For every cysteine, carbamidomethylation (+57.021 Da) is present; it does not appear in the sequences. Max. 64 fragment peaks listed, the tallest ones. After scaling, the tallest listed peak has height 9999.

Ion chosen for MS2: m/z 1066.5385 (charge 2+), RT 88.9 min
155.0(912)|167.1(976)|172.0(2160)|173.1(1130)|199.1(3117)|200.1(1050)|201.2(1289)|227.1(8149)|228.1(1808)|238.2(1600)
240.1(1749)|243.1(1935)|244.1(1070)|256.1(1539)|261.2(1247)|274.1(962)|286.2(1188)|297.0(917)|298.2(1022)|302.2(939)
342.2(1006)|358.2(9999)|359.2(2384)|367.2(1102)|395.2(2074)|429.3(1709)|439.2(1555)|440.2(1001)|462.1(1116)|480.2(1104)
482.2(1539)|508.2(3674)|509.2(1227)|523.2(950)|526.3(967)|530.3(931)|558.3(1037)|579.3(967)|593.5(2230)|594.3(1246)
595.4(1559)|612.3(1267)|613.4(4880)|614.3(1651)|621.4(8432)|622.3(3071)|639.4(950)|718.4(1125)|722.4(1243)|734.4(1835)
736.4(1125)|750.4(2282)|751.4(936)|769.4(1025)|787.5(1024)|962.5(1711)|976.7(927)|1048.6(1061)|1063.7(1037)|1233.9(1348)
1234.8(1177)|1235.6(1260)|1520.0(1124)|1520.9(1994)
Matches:
1. GNLGDTVELPCHLLPSAPEI: 90%
Calculated monoisotopic mass: 2131.0620 Da
Intensity explained: 33%
Observed mass: 2131.062 Da
Residues the ladder does not order: G1-N2, L3-G4, D5-T6, V7-L9, P10-C11, H12-L14, P15-S16, E19-I20
Fragment annotation: {"b(2)-NH3": 155.0, "b(2)": 172.0, "y(2)-H2O": 243.1, "y(2)": 261.2, "b(4)": 342.2, "y(3)": 358.2, "y(3) iso1": 359.2, "y(4)": 429.3, "b(5)-H2O": 439.2, "a(6)": 530.3, "b(6)": 558.3, "y(6)-H2O": 595.4, "y(6)": 613.4, "y(6) iso1": 614.3, "b(7)-H2O": 639.4, "b(8)-NH3": 769.4, "y(9)": 976.7, "y(11)": 1233.9, "y(11) iso1": 1234.8}

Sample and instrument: Cleavage enzyme: trypsin. Fragment ions were generated by HCD. Expect fragment mass errors of up to 0.5 m/z.